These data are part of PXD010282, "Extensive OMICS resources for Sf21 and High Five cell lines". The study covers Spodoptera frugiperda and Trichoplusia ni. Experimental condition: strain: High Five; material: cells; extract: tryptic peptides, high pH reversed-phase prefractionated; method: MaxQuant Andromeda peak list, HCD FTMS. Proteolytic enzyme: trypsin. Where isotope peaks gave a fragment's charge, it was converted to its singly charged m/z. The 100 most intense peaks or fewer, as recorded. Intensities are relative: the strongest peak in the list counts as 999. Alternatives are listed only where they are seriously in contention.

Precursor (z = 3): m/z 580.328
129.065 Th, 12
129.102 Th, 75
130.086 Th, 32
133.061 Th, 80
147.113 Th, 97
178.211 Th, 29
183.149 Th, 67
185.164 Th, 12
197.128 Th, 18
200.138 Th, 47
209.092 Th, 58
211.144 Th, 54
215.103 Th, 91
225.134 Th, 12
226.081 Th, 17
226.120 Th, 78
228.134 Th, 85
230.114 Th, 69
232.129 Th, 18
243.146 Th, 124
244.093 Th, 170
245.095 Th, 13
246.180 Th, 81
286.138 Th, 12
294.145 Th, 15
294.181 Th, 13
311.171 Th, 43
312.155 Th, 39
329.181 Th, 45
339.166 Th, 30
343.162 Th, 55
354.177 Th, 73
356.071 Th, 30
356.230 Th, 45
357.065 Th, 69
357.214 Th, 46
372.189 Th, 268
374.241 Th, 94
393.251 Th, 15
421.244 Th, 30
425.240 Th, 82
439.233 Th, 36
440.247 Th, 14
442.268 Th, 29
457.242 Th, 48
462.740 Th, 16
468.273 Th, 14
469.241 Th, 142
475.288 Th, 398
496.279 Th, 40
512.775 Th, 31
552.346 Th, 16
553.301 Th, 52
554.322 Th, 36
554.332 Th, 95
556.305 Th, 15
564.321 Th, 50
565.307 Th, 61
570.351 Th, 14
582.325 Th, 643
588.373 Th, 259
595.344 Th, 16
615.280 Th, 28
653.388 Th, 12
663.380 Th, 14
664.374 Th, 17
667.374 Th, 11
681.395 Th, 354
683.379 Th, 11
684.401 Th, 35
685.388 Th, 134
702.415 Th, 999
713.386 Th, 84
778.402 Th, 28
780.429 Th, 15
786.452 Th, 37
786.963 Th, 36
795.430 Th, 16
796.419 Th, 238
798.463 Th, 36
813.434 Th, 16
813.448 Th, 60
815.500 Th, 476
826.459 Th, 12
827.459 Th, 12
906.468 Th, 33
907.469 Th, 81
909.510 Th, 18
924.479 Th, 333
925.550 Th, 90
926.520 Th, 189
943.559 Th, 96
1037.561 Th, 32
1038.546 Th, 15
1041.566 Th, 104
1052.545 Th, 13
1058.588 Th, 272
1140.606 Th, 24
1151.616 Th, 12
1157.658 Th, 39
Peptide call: NKEPIVDQLNLTQVK
P(correct): 0.99
Elemental formula: C76H131N21O25; Bonds covered: 13 of 14; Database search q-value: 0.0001; Order not shown by the fragments: N1-K2
Ion assignments:
147.113	y1
246.180	y2
374.241	y3
475.288	y4
588.373	y5
702.415	y6
815.500	y7
943.559	y8
1058.588	y9
1157.658	y10
684.401	y12²⁺
243.146	b2
372.189	b3
469.241	b4
582.325	b5
681.395	b6
796.419	b7
924.479	b8
462.740	b8²⁺
1037.561	b9
1151.616	b10
683.379	b12²⁺
129.102	y1-H2O
130.086	y1-NH3
356.230	y3-H2O
357.214	y3-NH3
685.388	y6-NH3
925.550	y8-H2O
1041.566	y9-NH3
225.134	b2-H2O
226.120	b2-NH3
354.177	b3-H2O
564.321	b5-H2O
663.380	b6-H2O
664.374	b6-NH3
906.468	b8-H2O
554.332	a5
183.149	internal PI-CO
200.138	internal LN-CO
211.144	internal PI
215.103	internal VD
228.134	internal LN
230.114	internal TQ
244.093	internal DQ
311.171	internal NLT-H2O
329.181	internal NLT
343.162	internal VDQ
425.240	internal PIVD
442.268	internal LNLT
457.242	internal NLTQ
553.301	internal PIVDQ
245.095	internal DQ iso1